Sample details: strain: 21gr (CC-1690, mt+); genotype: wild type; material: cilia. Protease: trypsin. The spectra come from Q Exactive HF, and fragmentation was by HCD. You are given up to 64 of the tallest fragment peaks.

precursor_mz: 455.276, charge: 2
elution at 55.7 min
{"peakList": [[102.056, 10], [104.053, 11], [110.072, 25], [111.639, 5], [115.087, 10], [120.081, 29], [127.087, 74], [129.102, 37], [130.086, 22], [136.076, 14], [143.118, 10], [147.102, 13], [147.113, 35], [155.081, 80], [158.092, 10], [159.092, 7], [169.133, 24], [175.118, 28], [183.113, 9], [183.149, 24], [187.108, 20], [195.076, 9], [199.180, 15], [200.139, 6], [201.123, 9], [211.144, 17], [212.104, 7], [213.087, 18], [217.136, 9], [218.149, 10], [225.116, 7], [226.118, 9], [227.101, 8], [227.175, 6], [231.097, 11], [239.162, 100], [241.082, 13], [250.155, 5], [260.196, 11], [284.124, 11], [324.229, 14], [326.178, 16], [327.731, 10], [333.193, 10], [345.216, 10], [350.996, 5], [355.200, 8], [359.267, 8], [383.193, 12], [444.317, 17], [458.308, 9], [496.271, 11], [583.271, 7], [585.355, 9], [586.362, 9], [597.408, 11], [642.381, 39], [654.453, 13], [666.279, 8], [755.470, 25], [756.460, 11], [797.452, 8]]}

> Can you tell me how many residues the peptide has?
9 residues.

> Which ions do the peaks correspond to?
y_1 147.113
y_2 260.196
y_3 359.267
y_5 585.355
y_6 642.381
y_7 755.470
b_2 155.081
y_1-H2O 129.102
y_1-NH3 130.086
b_3-H2O 250.155
a_2 127.087
int. GPE 284.124
int. GPEV 383.193
immonium E 102.056

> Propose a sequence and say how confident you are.
GPLGPEVLK
Chance of being right: 0.99

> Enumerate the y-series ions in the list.
y1, y2, y3, y5, y6 and y7.

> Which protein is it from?
Uncharacterized protein (CHLRE_06g275950v5, A0A2K3DNN1), residues 564 to 572.